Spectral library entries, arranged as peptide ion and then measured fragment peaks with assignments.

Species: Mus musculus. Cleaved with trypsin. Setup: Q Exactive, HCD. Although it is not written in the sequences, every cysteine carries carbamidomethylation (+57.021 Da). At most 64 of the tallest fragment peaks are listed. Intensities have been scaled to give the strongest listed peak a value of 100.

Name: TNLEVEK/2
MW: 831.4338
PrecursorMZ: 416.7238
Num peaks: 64
60.045 6
70.065 13
72.081 16 immonium V
74.058 3
74.060 100 a1
84.045 24 immonium E-H2O
84.081 26 immonium K-NH3
86.097 39 immonium L/I
87.055 8 immonium N
88.040 3
101.071 3
102.055 11 immonium E
105.066 6
110.071 4
113.034 8
119.082 5
129.065 26
129.102 32 y1-H2O
130.086 24 y1-NH3
136.076 3
144.076 4
147.112 48 y1
161.092 4
171.076 17
172.071 6
175.118 11
181.060 9
183.113 5
188.102 7 a2
198.087 5 b2-H2O
199.071 12 b2-NH3
200.139 7 internal NL-CO
201.122 8 internal EV-CO
206.352 6
206.364 18
211.107 4 internal EV-H2O
215.139 5 internal LE-CO
216.097 47 b2
228.134 8 internal NL
229.118 9 internal EV
240.133 8
243.133 21 internal LE
258.144 28 y2-H2O
266.149 7
276.155 25 y2
284.160 11
294.144 3
302.876 4
312.156 4 b3-NH3
329.182 4 b3
340.150 6
342.202 6 internal LEV
349.174 6
357.176 8 internal NLE
375.223 38 y3
395.192 4
413.203 8
423.187 3
441.199 4 b4-NH3
486.254 11 y4-H2O
504.265 21 y4
617.349 35 y5
714.365 12 y6-NH3
731.390 7 y6
Est. probability: 0.99

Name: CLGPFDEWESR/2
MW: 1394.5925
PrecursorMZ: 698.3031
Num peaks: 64
101.071 2
102.055 2 immonium E
104.107 2
110.071 3
116.016 1
120.080 8 immonium F
124.715 2
127.086 8 internal GP-CO
129.102 4
130.065 2
130.086 2
133.043 13 a1
136.075 5
147.112 2
155.081 8 internal GP
155.117 9
157.133 4
158.092 1 y1-NH3
159.091 6 immonium W
161.037 7
175.118 7 y1
183.112 5
185.128 2
201.105 5
204.505 2
204.517 13
217.081 2 internal ES
217.133 6
228.116 3
229.100 11
240.134 2
245.127 2 y2-NH3
246.126 100 a2
257.094 2
262.150 15 y2
274.121 16 b2
274.154 2
286.121 2
302.149 3 internal GPF
302.873 2
314.115 2
331.142 18 b3
360.153 4 internal PFD
391.193 6 y3
417.177 4 internal GPFD
428.286 2
489.198 2 internal PFDE
533.235 11 y8(2+)
552.740 1 y9-H2O(2+)
561.746 2 y9(2+)
577.271 15 y4
623.278 3
688.303 3 y5-H2O
689.294 2 parent-H2O(2+)
706.314 20 y5
804.316 2 y6-NH3
821.340 21 y6
968.408 15 y7
1065.461 28 y8
1104.476 2 y9-H2O
1105.460 3 y9-NH3
1122.483 71 y9
1235.571 2 y10
1236.570 2 y10 M+1
Est. probability: 0.99